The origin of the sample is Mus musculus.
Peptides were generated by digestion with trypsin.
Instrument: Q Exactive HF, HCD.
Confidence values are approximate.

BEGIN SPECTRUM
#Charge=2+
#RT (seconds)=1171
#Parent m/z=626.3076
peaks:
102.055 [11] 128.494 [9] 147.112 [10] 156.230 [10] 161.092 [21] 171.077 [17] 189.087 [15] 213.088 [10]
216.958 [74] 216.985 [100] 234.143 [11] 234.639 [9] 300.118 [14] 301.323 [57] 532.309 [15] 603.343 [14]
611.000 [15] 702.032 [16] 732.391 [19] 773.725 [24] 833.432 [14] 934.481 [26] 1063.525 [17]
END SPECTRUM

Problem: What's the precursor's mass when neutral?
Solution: 1250.601 Da, found by subtracting 1.00728 from the m/z and multiplying the difference by 2.

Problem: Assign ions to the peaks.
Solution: 147.112 [y1 +K]; 234.143 [y2 +S]; 532.309 [y5 +AQV]; 603.343 [y6 +A]; 732.391 [y7 +E]; 833.432 [y8 +T]; 934.481 [y9 +T]; 1063.525 [y10 +E]; 189.087 [b2 +TS]; 171.077 [b2-H2O]; 300.118 [b3-H2O]; 161.092 [a2]; 102.055 [immonium E]

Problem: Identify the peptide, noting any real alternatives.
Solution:
1) TSETTEAAQVSK, confident, 99%

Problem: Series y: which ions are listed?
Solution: y1, y2, y5, y6, y7, y8, y9 and y10.